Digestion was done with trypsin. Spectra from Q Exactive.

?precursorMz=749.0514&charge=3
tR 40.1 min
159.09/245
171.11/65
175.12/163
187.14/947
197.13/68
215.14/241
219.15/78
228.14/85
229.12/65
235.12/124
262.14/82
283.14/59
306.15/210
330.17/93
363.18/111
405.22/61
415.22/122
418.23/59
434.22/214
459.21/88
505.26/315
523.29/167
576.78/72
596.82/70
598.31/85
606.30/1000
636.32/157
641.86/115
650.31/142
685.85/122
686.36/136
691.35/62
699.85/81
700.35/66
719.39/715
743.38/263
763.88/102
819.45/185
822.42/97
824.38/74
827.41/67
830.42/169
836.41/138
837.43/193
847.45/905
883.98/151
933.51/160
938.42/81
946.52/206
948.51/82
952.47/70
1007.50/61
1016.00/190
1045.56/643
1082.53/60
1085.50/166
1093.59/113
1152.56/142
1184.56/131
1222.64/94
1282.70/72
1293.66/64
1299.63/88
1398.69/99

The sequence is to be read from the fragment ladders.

A precursor at m/z 749.0514 with charge 3+ means a neutral mass of 2244.132 Da.

y ions read from the C-terminal end; the starting point is water plus a proton (19.018):
y1 175.12: +156.10 = R
y3 363.18: +188.06 = possibly G + M, or S + T (order not shown)
y4 434.22: +71.04 = A
y5 505.26: +71.04 = A
y6 606.30: +101.04 = T
y7 719.39: +113.09 = L/I
y8 847.45: +128.06 = Q
y9 946.52: +99.07 = V
y10 1093.59: +147.07 = F
y11 1222.64: +129.05 = E
y12 1293.66: +71.02 = A
Spacing between the final y ion and MH+: 951.48 = a gap, not read here

b series, read from the N-terminus, starting from a proton (1.007):
b2 215.14: +214.13 = possibly L/I + T (order not shown)
b3 330.17: +115.03 = D
b4 459.21: +129.04 = E
b 824.38: +365.17 = a gap, not read here
b 952.47: +128.09 = K
b 1152.56: +200.09 = possibly A + E (order not shown)
b 1299.63: +147.07 = F
b 1398.69: +99.06 = V

The steps fix (214.13 Da)DE(365.17 Da)KAEFVQLTAA(188.06 Da)R, where a mass stands for residues that they leave open. L is written for L/I.

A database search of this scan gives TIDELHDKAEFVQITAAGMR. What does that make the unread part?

214.13: TI, 214.132 by calculation
365.17: LHD, 365.170 by calculation
188.06: GM, 188.062 by calculation
Peptide mass: 2244.121 Da (calculated).

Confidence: high
Fragment assignments:
* 175.12 = y(1)
* 187.14 = a(2)
* 197.13 = b(2)-H2O
* 215.14 = b(2)
* 228.14 = internal VQ
* 229.12 = internal ID
* 330.17 = b(3)
* 363.18 = y(3)
* 415.22 = y(8)-H2O^2
* 434.22 = y(4)
* 459.21 = b(4)
* 505.26 = y(5)
* 576.78 = b(10)^2
* 606.30 = y(6)
* 650.31 = b(11)^2
* 691.35 = b(6)-H2O
* 699.85 = b(12)^2
* 719.39 = y(7)
* 743.38 = p-NH3^3
* 763.88 = b(13)^2
* 824.38 = b(7)
* 830.42 = y(8)-NH3
* 837.43 = y(15)^2
* 847.45 = y(8)
* 946.52 = y(9)
* 952.47 = b(8)
* 1007.50 = y(18)-NH3^2
* 1016.00 = y(18)^2
* 1093.59 = y(10)
* 1152.56 = b(10)
* 1222.64 = y(11)
* 1293.66 = y(12)
* 1299.63 = b(11)
* 1398.69 = b(12)